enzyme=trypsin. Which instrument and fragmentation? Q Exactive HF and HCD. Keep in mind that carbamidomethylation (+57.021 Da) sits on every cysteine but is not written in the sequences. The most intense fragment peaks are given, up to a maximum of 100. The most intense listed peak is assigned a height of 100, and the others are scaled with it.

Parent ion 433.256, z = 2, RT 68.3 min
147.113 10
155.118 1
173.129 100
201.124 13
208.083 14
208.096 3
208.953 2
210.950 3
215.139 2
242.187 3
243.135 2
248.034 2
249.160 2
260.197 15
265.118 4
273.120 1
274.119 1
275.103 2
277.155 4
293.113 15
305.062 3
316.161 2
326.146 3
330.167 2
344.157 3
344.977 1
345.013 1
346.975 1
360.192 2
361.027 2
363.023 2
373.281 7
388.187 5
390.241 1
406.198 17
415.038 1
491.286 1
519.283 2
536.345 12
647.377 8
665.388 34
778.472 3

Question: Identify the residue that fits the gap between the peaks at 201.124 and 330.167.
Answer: The residue mass of glutamate (E) is 129.043, which matches the gap of 129.043.

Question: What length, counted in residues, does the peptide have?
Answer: Length: 7 residues.

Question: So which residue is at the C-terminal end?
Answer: Lysine, i.e. K.

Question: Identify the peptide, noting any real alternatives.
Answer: SLEYLLK - 99%

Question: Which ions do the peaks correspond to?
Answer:
| m/z | ion |
|---|---|
| 147.113 | y1 |
| 260.197 | y2 |
| 373.281 | y3 |
| 536.345 | y4 |
| 665.388 | y5 |
| 778.472 | y6 |
| 201.124 | b2 |
| 330.167 | b3 |
| 242.187 | y2-H2O |
| 647.377 | y5-H2O |
| 173.129 | a2 |
| 215.139 | int(LE-CO) |
| 243.135 | int(LE) |
| 249.160 | int(YL-CO) |
| 265.118 | int(EY-CO) |
| 275.103 | int(EY-H2O) |
| 277.155 | int(YL) |
| 293.113 | int(EY) |
| 388.187 | int(LEY-H2O) |
| 390.241 | int(YLL) |
| 406.198 | int(LEY) |
| 519.283 | int(LEYL) |